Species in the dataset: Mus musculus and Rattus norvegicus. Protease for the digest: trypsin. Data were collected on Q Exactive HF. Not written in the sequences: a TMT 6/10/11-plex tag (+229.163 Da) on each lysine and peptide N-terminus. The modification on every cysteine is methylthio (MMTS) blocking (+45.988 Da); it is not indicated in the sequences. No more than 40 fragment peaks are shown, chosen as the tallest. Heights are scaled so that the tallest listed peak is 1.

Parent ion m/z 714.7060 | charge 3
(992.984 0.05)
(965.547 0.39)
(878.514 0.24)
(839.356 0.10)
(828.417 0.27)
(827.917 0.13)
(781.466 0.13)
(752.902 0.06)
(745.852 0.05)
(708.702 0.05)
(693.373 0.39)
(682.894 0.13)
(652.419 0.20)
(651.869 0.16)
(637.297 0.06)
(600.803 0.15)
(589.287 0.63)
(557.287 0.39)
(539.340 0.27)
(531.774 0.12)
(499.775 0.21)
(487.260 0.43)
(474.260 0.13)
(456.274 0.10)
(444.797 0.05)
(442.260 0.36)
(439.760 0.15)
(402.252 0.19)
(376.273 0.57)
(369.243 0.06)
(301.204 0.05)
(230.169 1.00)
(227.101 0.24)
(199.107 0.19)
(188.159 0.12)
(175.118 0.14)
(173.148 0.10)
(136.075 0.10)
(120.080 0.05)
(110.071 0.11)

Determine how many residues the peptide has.
The peptide is 14 residues long.

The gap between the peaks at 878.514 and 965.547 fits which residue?
A difference of 87.033 is observed; it matches serine (S), residue mass 87.032.

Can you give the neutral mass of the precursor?
The m/z less the proton mass (1.00728), all multiplied by 3, is 2141.096 Da.

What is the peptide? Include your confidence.
  RSM[Oxidation]VLDDDSPEIYK | confident

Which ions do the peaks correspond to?
136.08 [Y immonium], 230.17 [cleaved tag], 376.27 [y1], 439.76 [y5 2+], 456.27 [b2-NH3], 474.26 [b6 2+], 531.77 [b7 2+], 539.34 [y2], 589.29 [b8 2+], 652.42 [y3], 693.37 [p-CH4SO 3+], 708.70 [p-H2O 3+], 745.85 [b11 2+], 781.47 [y4], 878.51 [y5], 965.55 [y6]

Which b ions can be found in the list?
b6, b7, b8 and b11.

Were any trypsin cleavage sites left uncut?
After R1; 1 in total.